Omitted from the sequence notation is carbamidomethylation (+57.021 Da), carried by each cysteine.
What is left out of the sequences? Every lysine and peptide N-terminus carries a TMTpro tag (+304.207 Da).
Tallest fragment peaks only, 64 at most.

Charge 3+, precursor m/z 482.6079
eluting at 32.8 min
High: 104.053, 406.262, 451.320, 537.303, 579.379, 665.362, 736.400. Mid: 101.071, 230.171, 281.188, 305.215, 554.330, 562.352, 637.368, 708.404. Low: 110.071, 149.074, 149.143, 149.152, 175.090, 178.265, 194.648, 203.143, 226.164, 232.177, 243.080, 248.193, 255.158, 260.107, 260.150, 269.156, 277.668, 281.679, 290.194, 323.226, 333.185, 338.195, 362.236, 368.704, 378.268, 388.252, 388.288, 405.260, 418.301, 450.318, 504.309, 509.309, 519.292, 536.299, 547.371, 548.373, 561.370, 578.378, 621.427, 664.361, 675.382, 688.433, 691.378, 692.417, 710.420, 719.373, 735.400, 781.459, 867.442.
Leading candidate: TMQAMQK
Estimated confidence: 99%
Formula: C49[13C]14H110N12[15N]4O17S2 | Monoisotopic mass: 1444.8027 Da | Matched intensity: 77% | Protein: Alpha-actinin-2 (Actn2, Q9JI91) | Residues: 312-318 | Species: Mus musculus | Order not shown by the fragments: none
Ion assignments:
b3 665.36
y1 451.32
b2 537.30
b4 736.40
b1 406.26
y2 579.38
M immonium 104.05
y2-NH3 562.35
Q immonium 101.07
whole tag 305.22
a4 708.40
a3 637.37
y3 710.42
y2-NH3^2 281.68
y2-H2O 561.37
b2-H2O 519.29
a2 509.31
y4 781.46
b4-NH3 719.37
internal MQ 260.11
b5 867.44
y1^2 226.16
a1 378.27
y2^2 290.19

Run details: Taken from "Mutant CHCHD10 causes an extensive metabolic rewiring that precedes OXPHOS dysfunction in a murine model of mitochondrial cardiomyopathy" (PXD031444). The biological source of the sample is Mus musculus. The sample: material: heart. Cleavage enzyme: trypsin. Peptides were fragmented with HCD and the spectra were recorded on Orbitrap Fusion Lumos.